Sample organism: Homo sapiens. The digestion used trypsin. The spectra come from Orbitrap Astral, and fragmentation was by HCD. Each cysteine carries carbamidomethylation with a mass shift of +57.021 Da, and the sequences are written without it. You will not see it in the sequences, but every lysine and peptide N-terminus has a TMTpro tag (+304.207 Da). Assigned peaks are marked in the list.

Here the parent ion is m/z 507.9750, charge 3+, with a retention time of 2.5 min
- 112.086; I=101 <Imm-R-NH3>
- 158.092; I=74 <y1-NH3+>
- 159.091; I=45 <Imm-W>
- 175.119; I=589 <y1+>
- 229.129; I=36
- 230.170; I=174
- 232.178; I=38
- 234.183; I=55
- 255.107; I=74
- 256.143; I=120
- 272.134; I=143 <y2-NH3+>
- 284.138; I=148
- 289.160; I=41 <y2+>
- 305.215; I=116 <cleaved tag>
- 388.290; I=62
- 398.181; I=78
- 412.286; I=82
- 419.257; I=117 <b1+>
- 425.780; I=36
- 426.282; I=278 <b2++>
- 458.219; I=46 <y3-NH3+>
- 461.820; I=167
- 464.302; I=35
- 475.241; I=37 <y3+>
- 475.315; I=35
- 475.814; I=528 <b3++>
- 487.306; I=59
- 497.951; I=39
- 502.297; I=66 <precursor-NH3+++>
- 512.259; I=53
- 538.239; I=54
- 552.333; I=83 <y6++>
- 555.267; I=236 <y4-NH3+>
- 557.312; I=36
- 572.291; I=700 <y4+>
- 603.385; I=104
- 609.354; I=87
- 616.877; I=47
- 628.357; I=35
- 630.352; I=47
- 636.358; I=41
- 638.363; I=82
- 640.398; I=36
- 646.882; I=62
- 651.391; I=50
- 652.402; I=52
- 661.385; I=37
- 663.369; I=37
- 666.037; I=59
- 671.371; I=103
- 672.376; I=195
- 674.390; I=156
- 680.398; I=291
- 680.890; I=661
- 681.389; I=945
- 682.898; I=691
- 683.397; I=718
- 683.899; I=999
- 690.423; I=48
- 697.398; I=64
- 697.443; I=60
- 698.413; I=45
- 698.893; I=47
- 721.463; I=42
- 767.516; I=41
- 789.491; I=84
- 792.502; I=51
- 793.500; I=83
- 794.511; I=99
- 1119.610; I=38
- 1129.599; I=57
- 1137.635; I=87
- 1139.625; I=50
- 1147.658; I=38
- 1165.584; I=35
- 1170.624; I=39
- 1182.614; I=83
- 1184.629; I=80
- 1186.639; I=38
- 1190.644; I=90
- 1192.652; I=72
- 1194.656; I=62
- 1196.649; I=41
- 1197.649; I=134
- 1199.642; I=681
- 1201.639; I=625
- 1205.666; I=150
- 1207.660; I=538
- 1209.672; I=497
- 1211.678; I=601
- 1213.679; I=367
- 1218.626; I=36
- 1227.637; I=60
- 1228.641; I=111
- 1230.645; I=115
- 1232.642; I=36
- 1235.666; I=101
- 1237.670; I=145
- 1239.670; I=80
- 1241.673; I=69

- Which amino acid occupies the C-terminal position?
  It is arginine (R).

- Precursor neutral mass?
  Neutral mass: 1520.903 Da; formula: (m/z − 1.00728) × 3.

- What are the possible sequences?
  * NKVPWNR 99%

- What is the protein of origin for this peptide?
  Mitogen-activated protein kinase 1 (MAPK1, P28482), residues 271 to 277.

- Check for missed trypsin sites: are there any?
  1 in total, after K2.